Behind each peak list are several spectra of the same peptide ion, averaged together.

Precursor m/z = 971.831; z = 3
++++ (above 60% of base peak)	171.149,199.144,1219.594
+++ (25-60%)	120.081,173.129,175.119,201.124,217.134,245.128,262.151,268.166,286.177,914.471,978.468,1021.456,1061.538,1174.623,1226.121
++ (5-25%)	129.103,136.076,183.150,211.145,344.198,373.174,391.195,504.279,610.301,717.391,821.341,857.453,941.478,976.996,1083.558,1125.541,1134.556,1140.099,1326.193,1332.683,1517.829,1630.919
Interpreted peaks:
175.119: y1 +R
262.151: y2 +S
391.195: y3 +E
504.279: y4 +L
717.391: y6 +NV
978.468: y9 +GGM[+15.9949]
1125.541: y10 +F
199.144: b2 +VV
286.177: b3 +S
1219.594: b12
1332.683: b13 +L
857.453: y8-CH4SO
914.471: y9-CH4SO
1061.538: y10-CH4SO
1174.623: y11-CH4SO
1517.829: y14-CH4SO
1630.919: y15-CH4SO
268.166: b3-H2O
171.149: a2
173.129: int(SI-CO)
183.150: int(LP-CO)
201.124: int(SI)
211.145: int(LP)
217.134: int(PF-CO)
245.128: int(PF)
344.198: int(PFV)
373.174: int(SIGD)
120.081: Imm-F
Candidate sequences:
1. VVSIGDINVANDLPFVLFGGM[+15.9949]NVLESR + a sodium ion in place of a proton (+21.982 Da) (site open), good
Protein match: 2-dehydro-3-deoxyphosphooctonate aldolase (kdsA, P0A715) | Protein positions: 5-31

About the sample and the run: Sample source (organism): Escherichia coli. Fragmentation used: HCD.